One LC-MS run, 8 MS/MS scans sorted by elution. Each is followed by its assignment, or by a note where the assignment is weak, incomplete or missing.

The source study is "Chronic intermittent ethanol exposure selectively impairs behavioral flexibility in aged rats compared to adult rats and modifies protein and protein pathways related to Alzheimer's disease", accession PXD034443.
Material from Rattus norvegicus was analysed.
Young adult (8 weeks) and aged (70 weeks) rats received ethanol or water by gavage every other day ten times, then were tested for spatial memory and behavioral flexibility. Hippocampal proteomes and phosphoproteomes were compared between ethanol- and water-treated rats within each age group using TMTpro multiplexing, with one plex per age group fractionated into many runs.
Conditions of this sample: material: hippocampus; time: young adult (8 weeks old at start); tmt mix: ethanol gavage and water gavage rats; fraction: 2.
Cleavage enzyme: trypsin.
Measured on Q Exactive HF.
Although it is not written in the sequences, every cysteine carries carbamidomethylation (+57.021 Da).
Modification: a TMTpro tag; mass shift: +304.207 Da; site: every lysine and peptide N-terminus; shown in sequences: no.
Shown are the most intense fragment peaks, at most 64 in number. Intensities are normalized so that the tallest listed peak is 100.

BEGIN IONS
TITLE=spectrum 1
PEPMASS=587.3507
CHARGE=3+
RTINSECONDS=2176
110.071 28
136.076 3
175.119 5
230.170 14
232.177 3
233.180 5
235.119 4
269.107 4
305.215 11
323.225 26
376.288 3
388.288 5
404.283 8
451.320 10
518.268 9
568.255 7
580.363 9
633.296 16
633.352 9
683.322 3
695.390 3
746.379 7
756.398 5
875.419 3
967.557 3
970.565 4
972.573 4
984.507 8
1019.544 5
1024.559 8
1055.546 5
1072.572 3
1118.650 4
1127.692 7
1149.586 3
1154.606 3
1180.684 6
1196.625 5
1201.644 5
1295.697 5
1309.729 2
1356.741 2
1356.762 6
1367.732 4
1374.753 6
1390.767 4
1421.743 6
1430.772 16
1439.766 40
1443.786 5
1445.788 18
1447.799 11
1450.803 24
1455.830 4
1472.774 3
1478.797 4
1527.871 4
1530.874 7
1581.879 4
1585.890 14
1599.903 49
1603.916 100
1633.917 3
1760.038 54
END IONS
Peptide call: VNDKDEK
Posterior probability: 90%
Peak assignments:
y(1) +K 451.320
y(2) +E 580.363
y(3) +D 695.390
y(4) +K 1127.692
y(6) +ND 1356.762
b(1) +V 404.283
b(3) +ND 633.352
b(5) +KD 1180.684
b(6) +E 1309.729
a(1) 376.288
prec 1760.038
intact tag 305.215

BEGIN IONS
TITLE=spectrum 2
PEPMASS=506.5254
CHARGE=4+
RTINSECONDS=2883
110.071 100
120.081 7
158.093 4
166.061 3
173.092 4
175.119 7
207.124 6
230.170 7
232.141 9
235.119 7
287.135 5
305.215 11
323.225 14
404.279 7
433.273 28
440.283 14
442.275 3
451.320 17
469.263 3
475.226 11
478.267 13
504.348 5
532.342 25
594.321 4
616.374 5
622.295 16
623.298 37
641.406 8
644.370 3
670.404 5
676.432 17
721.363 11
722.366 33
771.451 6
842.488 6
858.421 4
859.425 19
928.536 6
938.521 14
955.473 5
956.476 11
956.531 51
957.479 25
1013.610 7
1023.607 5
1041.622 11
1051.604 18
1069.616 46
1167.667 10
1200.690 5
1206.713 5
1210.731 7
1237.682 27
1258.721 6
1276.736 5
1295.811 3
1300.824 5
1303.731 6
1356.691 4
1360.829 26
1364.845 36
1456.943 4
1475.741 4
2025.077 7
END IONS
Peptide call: QVHTANLPHVFNEGR
Posterior probability: 99%
Peak assignments:
y(1) +R 175.119
y(2) +G 232.141
y(4) +NE 475.226
y(5) +F 622.295
y(6) +V 721.363
y(7) +H 858.421
y(8) +P 955.473
b(1) +Q 433.273
b(2) +V 532.342
b(6)^2+ 478.267
y(1)-NH3 158.093
b(6)-H2O^2+ 469.263
a(2) 504.348
a(3) 641.406
int TAN 287.135
imm. H 110.071
imm. F 120.081
intact tag 305.215

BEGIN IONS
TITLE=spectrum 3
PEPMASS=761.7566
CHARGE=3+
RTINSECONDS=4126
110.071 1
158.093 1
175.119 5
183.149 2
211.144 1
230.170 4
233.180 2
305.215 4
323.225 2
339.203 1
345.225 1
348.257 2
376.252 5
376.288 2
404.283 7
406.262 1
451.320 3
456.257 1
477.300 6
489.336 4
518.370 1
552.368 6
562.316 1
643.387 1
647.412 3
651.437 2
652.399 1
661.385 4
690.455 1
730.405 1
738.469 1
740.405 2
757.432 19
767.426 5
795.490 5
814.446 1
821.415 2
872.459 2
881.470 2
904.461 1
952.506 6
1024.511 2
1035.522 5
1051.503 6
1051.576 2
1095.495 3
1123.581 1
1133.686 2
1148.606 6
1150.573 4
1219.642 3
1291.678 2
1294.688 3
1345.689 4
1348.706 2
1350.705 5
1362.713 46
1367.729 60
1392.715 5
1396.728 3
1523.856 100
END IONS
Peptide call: TAPSCTEVPLQGSVTK
Posterior probability: 90%
Peak assignments:
y(1) +K 451.320
y(2) +T 552.368
y(3) +V 651.437
y(4) +S 738.469
y(5) +G 795.490
y(8) +PLQ 1133.686
b(1) +T 406.262
b(2) +A 477.300
b(4) +PS 661.385
b(5) +C 821.415
b(7) +TE 1051.503
b(8) +V 1150.573
b(6)-H2O 904.461
intact tag 305.215

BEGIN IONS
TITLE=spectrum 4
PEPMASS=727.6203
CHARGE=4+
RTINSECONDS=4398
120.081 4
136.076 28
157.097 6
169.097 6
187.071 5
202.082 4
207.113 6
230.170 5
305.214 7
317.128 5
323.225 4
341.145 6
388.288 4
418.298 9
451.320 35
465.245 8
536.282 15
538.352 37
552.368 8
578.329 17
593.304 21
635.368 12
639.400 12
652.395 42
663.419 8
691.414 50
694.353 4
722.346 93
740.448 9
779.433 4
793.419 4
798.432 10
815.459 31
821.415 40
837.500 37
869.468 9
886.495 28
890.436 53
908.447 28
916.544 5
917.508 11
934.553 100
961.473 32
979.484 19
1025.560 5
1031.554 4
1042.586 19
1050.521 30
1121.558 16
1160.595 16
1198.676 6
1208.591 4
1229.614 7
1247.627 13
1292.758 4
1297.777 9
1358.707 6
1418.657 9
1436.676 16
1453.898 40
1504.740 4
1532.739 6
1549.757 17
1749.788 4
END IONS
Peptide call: CAGEVSAAASNNICGVGVAYNSK
Posterior probability: 99%
Peak assignments:
y(1) +K 451.320
y(2) +S 538.352
y(3) +N 652.395
y(4) +Y 815.459
y(5) +A 886.495
y(7) +GV 1042.586
y(9) +GV 1198.676
y(10) +C 1358.707
y(12)^2+ +NI 793.419
b(1) +C 465.245
b(2) +A 536.282
b(3) +G 593.304
b(4) +E 722.346
b(5) +V 821.415
b(6) +S 908.447
b(7) +A 979.484
b(8) +A 1050.521
b(9) +A 1121.558
b(10) +S 1208.591
b(12) +NN 1436.676
b(13) +I 1549.757
y(3)-NH3 635.368
y(4)-NH3 798.432
y(5)-NH3 869.468
y(7)-NH3 1025.560
b(6)-H2O 890.436
b(7)-H2O 961.473
b(12)-H2O 1418.657
b(13)-NH3 1532.739
b(15)-NH3 1749.788
a(4) 694.353
int GV 157.097
int GE 187.071
int SN 202.082
int CGV 317.128
imm. Y 136.076
intact tag 305.214

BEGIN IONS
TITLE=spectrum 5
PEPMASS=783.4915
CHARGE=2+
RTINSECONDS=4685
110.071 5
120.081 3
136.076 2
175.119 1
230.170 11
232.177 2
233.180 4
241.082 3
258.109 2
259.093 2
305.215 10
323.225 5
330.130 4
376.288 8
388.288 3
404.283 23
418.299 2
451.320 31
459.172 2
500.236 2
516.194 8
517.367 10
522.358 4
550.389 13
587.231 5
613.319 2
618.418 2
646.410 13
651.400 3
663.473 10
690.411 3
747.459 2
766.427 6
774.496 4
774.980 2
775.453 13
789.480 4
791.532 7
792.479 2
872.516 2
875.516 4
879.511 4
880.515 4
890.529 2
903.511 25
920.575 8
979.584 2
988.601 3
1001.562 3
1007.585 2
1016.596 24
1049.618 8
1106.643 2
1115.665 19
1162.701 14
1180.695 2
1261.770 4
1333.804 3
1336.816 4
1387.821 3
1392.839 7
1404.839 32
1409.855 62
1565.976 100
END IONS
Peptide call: VLEEQLVK
Posterior probability: 99%
Peak assignments:
y(1) +K 451.320
y(2) +V 550.389
y(3) +L 663.473
y(4) +Q 791.532
y(5) +E 920.575
y(6) +E 1049.618
y(7) +L 1162.701
b(1) +V 404.283
b(2) +L 517.367
b(3) +E 646.410
b(4) +E 775.453
b(5) +Q 903.511
b(6) +L 1016.596
b(7) +V 1115.665
a(1) 376.288
a(3) 618.418
a(4) 747.459
a(5) 875.516
a(6) 988.601
prec-NH3^2+ 774.980
prec 1565.976
int EE-H2O 241.082
int EQ 258.109
int EE 259.093
int LEEQ 500.236
intact tag 305.215

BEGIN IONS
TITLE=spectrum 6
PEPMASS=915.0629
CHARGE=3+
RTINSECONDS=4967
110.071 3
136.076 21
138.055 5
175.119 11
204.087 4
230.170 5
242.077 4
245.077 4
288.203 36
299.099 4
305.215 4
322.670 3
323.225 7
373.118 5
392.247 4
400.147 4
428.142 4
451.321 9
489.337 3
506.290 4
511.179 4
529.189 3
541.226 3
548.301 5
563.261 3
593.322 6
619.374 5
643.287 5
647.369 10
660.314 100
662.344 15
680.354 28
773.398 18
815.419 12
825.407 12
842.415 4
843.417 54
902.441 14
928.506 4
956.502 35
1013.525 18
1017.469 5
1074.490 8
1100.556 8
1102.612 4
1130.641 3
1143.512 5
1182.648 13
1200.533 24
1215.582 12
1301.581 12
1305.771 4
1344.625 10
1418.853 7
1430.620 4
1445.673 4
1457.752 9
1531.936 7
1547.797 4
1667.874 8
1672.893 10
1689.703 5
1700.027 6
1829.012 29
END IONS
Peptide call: SNSSYLGSDETGS[+79.9663]GDELPCDIR
Posterior probability: 99%
Peak assignments:
y(1) +R 175.119
y(2) +I 288.203
y(4) +CD 563.261
y(5) +P 660.314
y(6) +L 773.398
y(7) +E 902.441
y(8) +D 1017.469
y(9) +G 1074.490
b(1) +S 392.247
b(2) +N 506.290
b(3) +S 593.322
b(4) +S 680.354
b(5) +Y 843.417
b(6) +L 956.502
b(7) +G 1013.525
b(8) +S 1100.556
b(9) +D 1215.582
b(10) +E 1344.625
b(11) +T 1445.673
y(5)-NH3 643.287
y(10)-H3PO4 1143.512
y(11)-H3PO4 1200.533
y(12)-H3PO4 1301.581
y(13)-H3PO4 1430.620
y(16)-H3PO4 1689.703
b(4)-H2O 662.344
b(5)-H2O 825.407
a(5) 815.419
a(6) 928.506
int DE 245.077
int PCD 373.118
imm. Y 136.076
intact tag 305.215

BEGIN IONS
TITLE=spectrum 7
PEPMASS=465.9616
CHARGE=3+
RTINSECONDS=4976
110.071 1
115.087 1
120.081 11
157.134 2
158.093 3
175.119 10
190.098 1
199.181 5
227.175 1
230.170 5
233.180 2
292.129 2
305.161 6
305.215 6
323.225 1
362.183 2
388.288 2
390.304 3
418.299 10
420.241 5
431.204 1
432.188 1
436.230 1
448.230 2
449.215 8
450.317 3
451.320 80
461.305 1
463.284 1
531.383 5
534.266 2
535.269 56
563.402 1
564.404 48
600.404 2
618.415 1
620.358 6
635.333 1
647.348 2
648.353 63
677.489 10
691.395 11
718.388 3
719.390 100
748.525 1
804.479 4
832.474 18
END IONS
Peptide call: DDIALLK
Posterior probability: 65%
Close rivals: DDLALLK (prob. 30%)
Peak assignments for the first candidate:
y(1) +K 451.320
y(2) +L 564.404
y(3) +L 677.489
y(4) +A 748.525
b(1) +D 420.241
b(2) +D 535.269
b(3) +I 648.353
b(4) +A 719.390
b(5) +L 832.474
a(3) 620.358
a(4) 691.395
a(5) 804.479
int LL-CO 199.181
int LL 227.175
intact tag 305.215

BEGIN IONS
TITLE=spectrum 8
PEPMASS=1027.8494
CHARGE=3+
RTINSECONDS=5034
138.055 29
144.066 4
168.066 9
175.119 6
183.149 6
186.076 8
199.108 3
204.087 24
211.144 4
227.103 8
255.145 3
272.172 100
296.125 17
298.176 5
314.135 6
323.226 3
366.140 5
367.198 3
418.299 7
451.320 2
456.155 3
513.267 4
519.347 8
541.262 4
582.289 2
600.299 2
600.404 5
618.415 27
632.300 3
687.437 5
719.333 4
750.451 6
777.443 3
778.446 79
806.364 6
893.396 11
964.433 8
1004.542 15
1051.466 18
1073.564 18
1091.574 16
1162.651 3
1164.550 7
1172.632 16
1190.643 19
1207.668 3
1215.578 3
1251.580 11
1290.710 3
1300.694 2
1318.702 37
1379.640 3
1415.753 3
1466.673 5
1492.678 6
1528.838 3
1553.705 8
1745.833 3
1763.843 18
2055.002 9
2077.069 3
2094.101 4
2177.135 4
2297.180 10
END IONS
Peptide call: LTVCPESVQPLSSQSLSASSSTGSDPR
Posterior probability: 99%
Peak assignments:
y(1) +R 175.119
y(2) +P 272.172
y(6) 632.300
y(7) +S 719.333
y(8) +S 806.364
y(9) +S 893.396
y(10) +A 964.433
y(11) +S 1051.466
y(12) +L 1164.550
y(13) +S 1251.580
y(14) +Q 1379.640
y(15) +S 1466.673
y(16) +S 1553.705
y(18) +PL 1763.843
b(1) +L 418.299
b(2) +T 519.347
b(3) +V 618.415
b(4) +C 778.446
b(6) +PE 1004.542
b(7) +S 1091.574
b(8) +V 1190.643
b(9) +Q 1318.702
b(10) +P 1415.753
b(11) +L 1528.838
y(2)-NH3 255.145
y(18)-H2O 1745.833
b(3)-H2O 600.404
b(7)-H2O 1073.564
b(8)-H2O 1172.632
b(9)-H2O 1300.694
a(4) 750.451
a(8) 1162.651
a(9) 1290.710
int PL-CO 183.149
int PE-CO 199.108
int PL 211.144
int PE 227.103
int PES-H2O 296.125
int PLS 298.176
int PES 314.135
int PLSSQ 513.267
int PESVQ 541.262
int PLSSQS 600.299